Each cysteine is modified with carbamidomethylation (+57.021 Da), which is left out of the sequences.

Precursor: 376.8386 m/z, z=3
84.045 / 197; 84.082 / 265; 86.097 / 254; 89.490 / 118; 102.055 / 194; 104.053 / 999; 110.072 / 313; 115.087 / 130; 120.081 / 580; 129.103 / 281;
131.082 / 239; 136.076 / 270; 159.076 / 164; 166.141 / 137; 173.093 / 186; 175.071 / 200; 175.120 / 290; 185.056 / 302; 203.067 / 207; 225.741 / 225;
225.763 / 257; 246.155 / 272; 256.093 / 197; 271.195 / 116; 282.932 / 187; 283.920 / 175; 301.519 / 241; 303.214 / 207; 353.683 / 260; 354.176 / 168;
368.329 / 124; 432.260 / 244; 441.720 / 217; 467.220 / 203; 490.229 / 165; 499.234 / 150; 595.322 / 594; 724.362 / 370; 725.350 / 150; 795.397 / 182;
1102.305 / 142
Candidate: MDSAEYERK [very high, 99%]
Matched intensity: 47%
Source protein: EF-hand domain-containing protein (OGH68_15715, A0ABY6I7S3)
Position in protein: 1-9
Organism: Streptomyces peucetius
Neutral mass: 1127.494 Da
Stretches of unproven order: R8-K9
Fragment matches: 84.045 is immonium E-H2O, 84.082 is immonium K-NH3, 102.055 is immonium E, 104.053 is immonium M, 129.103 is y1-H2O, 136.076 is immonium Y, 303.214 is y2, 353.683 is y5-H2O(2+), 354.176 is y5-NH3(2+), 432.260 is y3, 441.720 is y7(2+), 490.229 is y8-H2O(2+), 499.234 is y8(2+), 595.322 is y4, 724.362 is y5, 795.397 is y6

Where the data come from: Material from Streptomyces peucetius subsp. caesius was analysed. Enzyme: trypsin. The instrument was Q Exactive HF, and the fragmentation method was HCD.